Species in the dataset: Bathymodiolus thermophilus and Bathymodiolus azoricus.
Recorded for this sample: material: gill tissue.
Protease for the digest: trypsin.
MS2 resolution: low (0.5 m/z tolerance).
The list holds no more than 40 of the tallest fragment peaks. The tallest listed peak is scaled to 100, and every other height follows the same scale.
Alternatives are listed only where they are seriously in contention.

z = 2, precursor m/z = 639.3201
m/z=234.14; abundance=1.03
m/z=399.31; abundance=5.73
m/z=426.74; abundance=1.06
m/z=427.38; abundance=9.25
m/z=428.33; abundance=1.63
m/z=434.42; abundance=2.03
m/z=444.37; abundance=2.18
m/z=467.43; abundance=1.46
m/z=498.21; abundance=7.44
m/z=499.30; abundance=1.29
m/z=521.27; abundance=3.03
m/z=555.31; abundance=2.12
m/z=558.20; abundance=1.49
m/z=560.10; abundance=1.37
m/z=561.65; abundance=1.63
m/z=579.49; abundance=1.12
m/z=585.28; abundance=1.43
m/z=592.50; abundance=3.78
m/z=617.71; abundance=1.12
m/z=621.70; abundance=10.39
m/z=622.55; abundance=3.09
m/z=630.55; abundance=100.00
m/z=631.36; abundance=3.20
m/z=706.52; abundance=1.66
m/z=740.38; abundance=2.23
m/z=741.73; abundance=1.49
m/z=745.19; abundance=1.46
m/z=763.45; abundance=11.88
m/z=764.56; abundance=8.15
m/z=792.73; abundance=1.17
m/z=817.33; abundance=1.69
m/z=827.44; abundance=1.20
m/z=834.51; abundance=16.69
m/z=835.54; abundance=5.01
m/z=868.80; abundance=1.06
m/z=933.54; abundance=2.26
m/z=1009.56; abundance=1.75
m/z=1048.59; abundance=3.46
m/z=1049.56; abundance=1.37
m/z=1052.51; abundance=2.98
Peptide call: QTDVAGNASSISK (high)
PTMs: none | Molecular formula: C51H88N16O22 | Precursor mass error: -0.2 ppm | Share of listed intensity explained: 76% | Backbone bonds with an ion: 7 of 12 | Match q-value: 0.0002 | Order taken from the database: Q1-T2, G6-N7, S10-K13
Peak identities: 427.38 [b4-NH3], 428.33 [b4-NH3 13C], 434.42 [y4], 444.37 [b4], 498.21 [b5-NH3], 499.30 [b5-NH3 13C], 521.27 [y5], 555.31 [b6-NH3], 592.50 [y6], 630.55 [prec-H2O++], 740.38 [b8-NH3], 763.45 [y8], 834.51 [y9], 835.54 [y9 13C], 933.54 [y10], 1048.59 [y11], 1049.56 [y11 13C]